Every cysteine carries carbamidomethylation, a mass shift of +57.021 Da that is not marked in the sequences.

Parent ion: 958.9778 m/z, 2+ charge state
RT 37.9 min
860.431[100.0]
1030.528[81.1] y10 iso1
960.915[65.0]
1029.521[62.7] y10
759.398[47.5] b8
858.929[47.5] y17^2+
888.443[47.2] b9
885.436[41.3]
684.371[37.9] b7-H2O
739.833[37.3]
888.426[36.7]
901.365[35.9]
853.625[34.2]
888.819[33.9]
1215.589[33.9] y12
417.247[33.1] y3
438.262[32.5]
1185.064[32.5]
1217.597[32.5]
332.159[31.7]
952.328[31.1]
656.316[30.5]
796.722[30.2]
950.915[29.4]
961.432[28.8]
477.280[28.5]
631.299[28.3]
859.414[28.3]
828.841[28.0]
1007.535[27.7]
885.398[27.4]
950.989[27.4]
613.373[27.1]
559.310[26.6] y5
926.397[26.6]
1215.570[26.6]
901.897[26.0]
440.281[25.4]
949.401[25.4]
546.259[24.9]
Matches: {"TVGPIAYGEPSASQAAELR": "75%"}

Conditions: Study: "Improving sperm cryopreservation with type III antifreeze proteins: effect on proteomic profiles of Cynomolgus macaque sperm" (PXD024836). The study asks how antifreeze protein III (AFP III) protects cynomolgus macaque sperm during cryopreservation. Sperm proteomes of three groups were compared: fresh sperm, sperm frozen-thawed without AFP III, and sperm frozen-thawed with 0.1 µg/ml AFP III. Protein digestion was performed with trypsin. Instrument | timsTOF Pro.